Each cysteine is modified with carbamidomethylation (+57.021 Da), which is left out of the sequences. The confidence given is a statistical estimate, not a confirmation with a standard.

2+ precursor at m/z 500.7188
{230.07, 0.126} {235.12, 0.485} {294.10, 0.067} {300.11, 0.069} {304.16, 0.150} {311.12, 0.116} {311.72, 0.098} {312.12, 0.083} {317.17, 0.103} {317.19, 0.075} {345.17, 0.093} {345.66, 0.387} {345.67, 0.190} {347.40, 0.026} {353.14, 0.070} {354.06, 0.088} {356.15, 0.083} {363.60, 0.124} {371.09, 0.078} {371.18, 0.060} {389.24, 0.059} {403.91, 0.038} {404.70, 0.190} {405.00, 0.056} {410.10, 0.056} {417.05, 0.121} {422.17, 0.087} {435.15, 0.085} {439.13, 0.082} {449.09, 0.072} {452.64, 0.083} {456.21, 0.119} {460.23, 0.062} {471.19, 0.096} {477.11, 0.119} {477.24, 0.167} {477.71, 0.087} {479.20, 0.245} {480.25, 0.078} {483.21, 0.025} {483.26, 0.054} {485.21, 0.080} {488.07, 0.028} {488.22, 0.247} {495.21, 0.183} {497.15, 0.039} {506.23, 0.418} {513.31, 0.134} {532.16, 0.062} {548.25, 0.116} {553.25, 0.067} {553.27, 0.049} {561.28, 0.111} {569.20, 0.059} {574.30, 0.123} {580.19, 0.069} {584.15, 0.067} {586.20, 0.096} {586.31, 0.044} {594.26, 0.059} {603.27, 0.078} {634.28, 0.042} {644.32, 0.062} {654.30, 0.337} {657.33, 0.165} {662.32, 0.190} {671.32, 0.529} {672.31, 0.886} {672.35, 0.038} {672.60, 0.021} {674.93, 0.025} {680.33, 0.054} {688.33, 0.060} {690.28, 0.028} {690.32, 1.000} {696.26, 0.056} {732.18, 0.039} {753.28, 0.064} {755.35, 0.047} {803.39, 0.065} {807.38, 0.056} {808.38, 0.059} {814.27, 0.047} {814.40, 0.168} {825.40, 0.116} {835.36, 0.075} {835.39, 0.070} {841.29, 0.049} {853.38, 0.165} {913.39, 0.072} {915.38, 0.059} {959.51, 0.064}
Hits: {"HPVGDPSYE": 0.90}
PTMs: none
Elemental formula: C44H61N11O16
Monoisotopic mass: 999.4298 Da
Precursor error: -6.7 ppm
Cleavages seen: 4 of 8
Protein: histidine kinase (cckA, A0A0H3C8Q4)
Protein positions: 342-350
Protein's organism: Caulobacter vibrioides
Labelled peaks: y2 +YE (311.12), y4 +PS (495.21), b2 +HP (235.12), b5 +VGD (506.23), b7 +PS (690.32), b7(2+) (345.66), b8 +Y (853.38), b5-18 (488.22), b7-18 (672.31), b8-18 (835.36)

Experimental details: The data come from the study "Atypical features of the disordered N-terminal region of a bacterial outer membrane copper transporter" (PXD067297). Sample origin: Caulobacter vibrioides NA1000. Experimental condition: strain: NA1000; medium: PYE. Proteins were cut into peptides with trypsin. Instrument used: timsTOF Pro.